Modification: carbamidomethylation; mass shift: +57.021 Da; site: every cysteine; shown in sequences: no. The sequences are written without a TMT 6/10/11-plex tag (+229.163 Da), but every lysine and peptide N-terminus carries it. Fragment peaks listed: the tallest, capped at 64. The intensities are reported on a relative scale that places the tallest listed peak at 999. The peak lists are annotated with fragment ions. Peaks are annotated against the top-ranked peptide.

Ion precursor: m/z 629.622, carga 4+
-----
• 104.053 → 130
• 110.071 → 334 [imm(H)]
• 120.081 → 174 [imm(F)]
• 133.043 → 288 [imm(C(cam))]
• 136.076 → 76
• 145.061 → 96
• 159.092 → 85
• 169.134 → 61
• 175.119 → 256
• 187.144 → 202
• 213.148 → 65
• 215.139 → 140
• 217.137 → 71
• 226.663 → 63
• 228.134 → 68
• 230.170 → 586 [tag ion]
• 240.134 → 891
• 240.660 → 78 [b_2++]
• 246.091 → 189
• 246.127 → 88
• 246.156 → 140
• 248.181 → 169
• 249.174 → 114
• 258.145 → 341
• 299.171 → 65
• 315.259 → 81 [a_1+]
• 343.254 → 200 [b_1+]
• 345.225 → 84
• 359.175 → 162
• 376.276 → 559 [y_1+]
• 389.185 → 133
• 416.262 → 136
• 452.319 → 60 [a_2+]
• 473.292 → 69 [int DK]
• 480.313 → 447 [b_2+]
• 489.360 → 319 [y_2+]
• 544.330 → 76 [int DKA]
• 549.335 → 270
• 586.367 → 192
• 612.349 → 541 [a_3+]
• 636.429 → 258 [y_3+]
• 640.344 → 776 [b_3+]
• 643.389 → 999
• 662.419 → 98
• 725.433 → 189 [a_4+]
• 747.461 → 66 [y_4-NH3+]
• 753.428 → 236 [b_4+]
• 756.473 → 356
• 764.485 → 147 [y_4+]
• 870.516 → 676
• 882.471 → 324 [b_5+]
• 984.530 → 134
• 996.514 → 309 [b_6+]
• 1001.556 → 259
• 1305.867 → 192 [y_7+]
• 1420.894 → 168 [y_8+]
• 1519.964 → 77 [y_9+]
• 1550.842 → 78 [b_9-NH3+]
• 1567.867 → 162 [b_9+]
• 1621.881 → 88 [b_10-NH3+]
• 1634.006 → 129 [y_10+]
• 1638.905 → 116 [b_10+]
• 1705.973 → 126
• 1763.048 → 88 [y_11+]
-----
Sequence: IHCLENVDKALQFLK
How sure: confident
Alternatives: none
Calculated mass: 2514.4601 Da | Share of listed intensity explained: 51% | Backbone bonds with an ion: 14 of 14 | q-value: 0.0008 | Measured neutral mass: 2514.459 Da

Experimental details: The material is from Homo sapiens. Conditions of this sample: material: esophageal biopsy; multiplexed: Barrett's esophagus, paired adjacent normal and non-Barrett's control biopsies. The proteins underwent trypsin digestion. Recorded on Q Exactive HF-X. Charge deconvolution was applied to those fragments whose charge was readable.